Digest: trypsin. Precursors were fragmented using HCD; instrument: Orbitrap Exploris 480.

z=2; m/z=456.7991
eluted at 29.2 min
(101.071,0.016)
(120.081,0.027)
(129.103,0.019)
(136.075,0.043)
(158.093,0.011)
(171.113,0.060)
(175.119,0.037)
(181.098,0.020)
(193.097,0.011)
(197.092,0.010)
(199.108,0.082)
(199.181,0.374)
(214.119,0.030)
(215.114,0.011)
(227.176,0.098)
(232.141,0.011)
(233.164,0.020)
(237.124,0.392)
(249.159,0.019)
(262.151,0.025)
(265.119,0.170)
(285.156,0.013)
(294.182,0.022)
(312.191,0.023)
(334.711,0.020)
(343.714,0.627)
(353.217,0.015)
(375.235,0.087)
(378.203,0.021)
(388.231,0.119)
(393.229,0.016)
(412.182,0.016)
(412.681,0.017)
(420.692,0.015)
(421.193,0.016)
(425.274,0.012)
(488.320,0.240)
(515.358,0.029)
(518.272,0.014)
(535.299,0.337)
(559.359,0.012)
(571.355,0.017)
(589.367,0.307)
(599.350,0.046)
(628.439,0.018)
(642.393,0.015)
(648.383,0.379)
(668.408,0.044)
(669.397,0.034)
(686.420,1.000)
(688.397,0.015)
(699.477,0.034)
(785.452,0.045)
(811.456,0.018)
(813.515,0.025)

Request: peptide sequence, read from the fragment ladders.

The precursor, m/z 456.7991 with charge state 2+, has neutral mass 911.584 Da.

y series, read from the C-terminus, beginning at water plus a proton (19.018):
y1 175.119: +156.101 = R
y2 262.151: +87.032 = S
y3 375.235: +113.084 = L/I
y4 488.320: +113.085 = L/I
y5 589.367: +101.047 = T
y6 686.420: +97.053 = P
What is left from the last y ion to MH+: 226.17 = tentatively L/I + L/I

b ladder, starting at 1.007 for a proton, read from the N-terminus:
b2 227.176: +226.169 = tentatively L/I + L/I
b4 425.274: +198.098 = perhaps P + T (order unknown)

Result: [226.169 Da]PTLLSR, incomplete where a mass is shown. L = Leu or Ile.

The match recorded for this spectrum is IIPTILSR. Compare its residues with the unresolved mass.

226.169 Da is II, whose residues add up to 226.168.
Peptide mass: 911.580 Da (calculated).

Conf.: 0.99
Interpreted peaks: {"y(6)": 686.420, "y(6)²⁺": 343.714, "a(2)": 199.181, "y(5)": 589.367, "y(4)": 488.320, "b(2)": 227.176, "y(3)": 375.235, "internal PT": 199.108, "internal PT-CO": 171.113, "y(6)-H2O": 668.408, "y(1)": 175.119, "y(6)-NH3": 669.397, "y(2)": 262.151, "internal IPT": 312.191, "internal IPT-H2O": 294.182, "y(6)-H2O²⁺": 334.711, "internal PT-H2O": 181.098, "y(5)-H2O": 571.355, "b(4)": 425.274, "y(1)-NH3": 158.093}